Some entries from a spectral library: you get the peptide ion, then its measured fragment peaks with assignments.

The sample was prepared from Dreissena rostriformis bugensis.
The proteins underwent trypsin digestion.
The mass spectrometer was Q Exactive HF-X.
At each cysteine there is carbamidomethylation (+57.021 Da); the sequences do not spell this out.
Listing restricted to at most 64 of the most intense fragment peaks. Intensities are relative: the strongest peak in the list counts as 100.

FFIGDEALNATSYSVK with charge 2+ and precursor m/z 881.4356
101.071(10%),
110.071(11%),
120.081(81%) <immonium F>,
129.102(28%) <y1-H2O>,
130.086(9%) <y1-NH3>,
133.042(10%),
136.076(45%) <immonium Y>,
147.113(23%) <y1>,
156.076(7%),
171.113(7%) <internal IG>,
173.129(13%),
175.119(12%),
197.128(7%),
201.124(17%),
211.144(8%),
215.138(10%),
226.118(8%),
228.134(16%) <internal LN>,
229.095(7%),
233.165(14%) <internal FI-CO>,
242.149(13%),
261.159(7%) <internal FI>,
267.149(100%) <a2>,
273.160(7%),
286.142(12%),
295.143(86%) <b2>,
301.523(15%),
316.114(8%) <internal DEA>,
321.067(10%),
327.133(7%),
333.214(10%) <y3>,
373.135(9%) <internal GDEA>,
386.148(16%),
410.463(8%),
410.527(11%),
450.110(32%),
486.218(11%),
496.280(13%) <y4>,
515.291(8%),
529.281(10%),
549.183(16%),
583.312(17%) <y5>,
644.340(10%),
662.342(11%),
684.355(35%) <y6>,
755.384(19%) <y7>,
764.368(9%),
765.364(10%),
780.343(7%) <b7>,
781.397(54%),
783.385(8%),
863.393(8%),
869.434(40%) <y8>,
941.493(9%),
944.462(9%),
982.527(33%) <y9>,
983.515(9%),
1053.560(25%) <y10>,
1182.590(11%) <y11>,
1297.627(12%) <y12>,
1323.685(12%),
1354.648(47%) <y13>,
1467.708(14%) <y14>,
1468.746(10%)
Reliability: 0.99